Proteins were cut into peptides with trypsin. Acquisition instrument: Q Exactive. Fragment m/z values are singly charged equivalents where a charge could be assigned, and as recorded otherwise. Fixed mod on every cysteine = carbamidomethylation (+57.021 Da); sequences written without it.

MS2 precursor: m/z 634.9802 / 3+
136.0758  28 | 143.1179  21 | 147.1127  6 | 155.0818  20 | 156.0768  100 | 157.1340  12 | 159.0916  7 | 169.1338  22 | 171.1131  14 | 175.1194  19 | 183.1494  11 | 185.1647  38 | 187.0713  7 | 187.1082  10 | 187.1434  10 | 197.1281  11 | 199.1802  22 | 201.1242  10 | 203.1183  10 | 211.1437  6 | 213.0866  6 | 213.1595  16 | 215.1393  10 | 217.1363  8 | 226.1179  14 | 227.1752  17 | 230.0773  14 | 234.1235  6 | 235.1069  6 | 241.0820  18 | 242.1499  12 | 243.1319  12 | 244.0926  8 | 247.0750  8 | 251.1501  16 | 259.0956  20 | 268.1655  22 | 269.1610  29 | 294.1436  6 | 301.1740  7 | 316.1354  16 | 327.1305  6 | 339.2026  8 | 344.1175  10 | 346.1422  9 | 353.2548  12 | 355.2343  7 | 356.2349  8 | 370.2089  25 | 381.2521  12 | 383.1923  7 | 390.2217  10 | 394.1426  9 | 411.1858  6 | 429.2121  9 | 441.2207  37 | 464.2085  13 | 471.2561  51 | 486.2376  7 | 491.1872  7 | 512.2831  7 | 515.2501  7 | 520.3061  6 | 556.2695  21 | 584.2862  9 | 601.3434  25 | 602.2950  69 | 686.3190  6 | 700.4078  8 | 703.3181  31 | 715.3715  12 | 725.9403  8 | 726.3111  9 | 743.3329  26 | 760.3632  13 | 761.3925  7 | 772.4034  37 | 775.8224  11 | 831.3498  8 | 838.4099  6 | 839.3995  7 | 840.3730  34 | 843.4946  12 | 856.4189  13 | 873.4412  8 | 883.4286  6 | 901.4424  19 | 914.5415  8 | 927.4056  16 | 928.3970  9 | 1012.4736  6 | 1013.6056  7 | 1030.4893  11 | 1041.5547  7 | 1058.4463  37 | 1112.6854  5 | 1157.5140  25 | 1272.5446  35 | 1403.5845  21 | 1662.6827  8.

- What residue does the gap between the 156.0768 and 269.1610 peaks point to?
  A residue mass of 113.0841, that of leucine or isoleucine (L/I), matches the observed gap of 113.0842.

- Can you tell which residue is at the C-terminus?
  Histidine (H)

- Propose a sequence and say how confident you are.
  VINDNFGLEEGLMTTIH
Est. probability: 0.99
Other contenders: -

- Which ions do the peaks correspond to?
  156.0768 y1, 185.1647 a2, 213.1595 b2, 251.1501 y2-H2O, 269.1610 y2, 344.1175 int. NDN, 370.2089 y3, 471.2561 y4, 491.1872 int. NDNF, 556.2695 b5, 584.2862 y5-H2O, 602.2950 y5, 686.3190 b6-NH3, 743.3329 b7-NH3, 760.3632 b7, 772.4034 y7, 856.4189 b8-NH3, 873.4412 b8, 883.4286 y8-H2O, 901.4424 y8, 1012.4736 y9-H2O, 1030.4893 y9

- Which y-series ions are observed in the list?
  y1, y2, y3, y4, y5, y7, y8 and y9.

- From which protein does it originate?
  Glyceraldehyde-3-phosphate dehydrogenase (NEMVEDRAFT_v1g243086, A7S5Y2), residues 161 to 177.

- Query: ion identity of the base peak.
  Ion y1 is the peak at m/z 156.0768: the last residue (H), charge 1+.

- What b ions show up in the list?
  b2, b5, b7 and b8.